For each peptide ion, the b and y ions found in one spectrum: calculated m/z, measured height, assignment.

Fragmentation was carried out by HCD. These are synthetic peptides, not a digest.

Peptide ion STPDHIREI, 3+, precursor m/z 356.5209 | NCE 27
132.102;65 <y1>
189.087;312 <b2>
326.158;25 <b6^2>
334.198;842 <y5^2>
391.711;290 <y6^2>
417.246;350 <y3>
440.238;999 <y7^2>
490.762;87 <y8^2>
530.330;553 <y4>
667.389;694 <y5>
782.416;759 <y6>

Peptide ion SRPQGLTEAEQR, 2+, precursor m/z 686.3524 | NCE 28
175.119;262 <y1>
244.140;330 <b2>
303.178;814 <y2>
452.230;768 <y8^2>
503.257;241 <y4>
564.786;344 <y10^2>
632.300;46 <y5>
733.348;49 <y6>
869.448;220 <b8>
903.453;999 <y8>
940.485;110 <b9>
1031.512;41 <y9>
1069.527;673 <b10>
1128.564;540 <y10>
1197.586;148 <b11>

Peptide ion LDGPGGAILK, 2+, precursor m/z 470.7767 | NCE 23
147.113;244 <y1>
229.118;827 <b2>
260.197;133 <y2>
286.140;223 <b3>
328.211;282 <y7^2>
356.721;714 <y8^2>
373.281;38 <y3>
383.193;37 <b4>
414.235;65 <y9^2>
444.318;27 <y4>
501.340;93 <y5>
558.361;140 <y6>
655.414;221 <y7>
681.357;37 <b8>
712.435;999 <y8>
794.441;48 <b9>
827.462;486 <y9>

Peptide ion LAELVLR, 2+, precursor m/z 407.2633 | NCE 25
175.119;78 <y1>
185.128;421 <b2>
288.203;99 <y2>
314.171;110 <b3>
315.203;5 <y5^2>
350.721;11 <y6^2>
387.271;189 <y3>
427.255;21 <b4>
500.355;315 <y4>
526.324;5 <b5>
629.398;999 <y5>
700.435;580 <y6>

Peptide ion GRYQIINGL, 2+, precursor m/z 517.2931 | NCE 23
132.102;132 <y1>
189.123;411 <y2>
214.130;29 <b2>
303.166;374 <y3>
309.672;84 <b5^2>
366.214;111 <b6^2>
377.193;18 <b3>
416.250;87 <y4>
423.235;48 <b7^2>
451.746;188 <b8^2>
505.252;196 <b4>
529.334;36 <y5>
618.336;895 <b5>
731.420;999 <b6>
820.456;11 <y7>
845.463;583 <b7>
902.484;233 <b8>

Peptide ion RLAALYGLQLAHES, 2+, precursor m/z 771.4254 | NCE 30
235.092;30 <y2>
341.230;21 <b3>
372.151;760 <y3>
373.221;46 <b7^2>
412.267;49 <b4>
429.763;129 <b8^2>
443.188;223 <y4>
493.793;164 <b9^2>
525.351;85 <b5>
550.335;169 <b10^2>
556.273;104 <y5>
585.853;57 <b11^2>
654.383;592 <b12^2>
684.331;36 <y6>
688.414;129 <b6>
718.904;751 <b13^2>
745.436;154 <b7>
854.437;47 <y8>
858.520;158 <b8>
986.578;353 <b9>
1017.500;36 <y9>
1099.662;247 <b10>
1170.699;999 <b11>
1201.621;17 <y11>
1307.758;21 <b12>

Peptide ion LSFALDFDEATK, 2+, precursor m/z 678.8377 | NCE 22
147.113;155 <y1>
201.123;539 <b2>
248.160;106 <y2>
319.198;65 <y3>
348.192;250 <b3>
419.229;630 <b4>
448.240;68 <y4>
469.727;52 <y8^2>
505.245;51 <y9^2>
532.313;274 <b5>
563.267;152 <y5>
578.780;646 <y10^2>
622.296;90 <y11^2>
647.340;178 <b6>
710.336;303 <y6>
825.362;999 <y7>
938.447;878 <y8>
1009.484;547 <y9>
1156.552;348 <y10>
1243.584;147 <y11>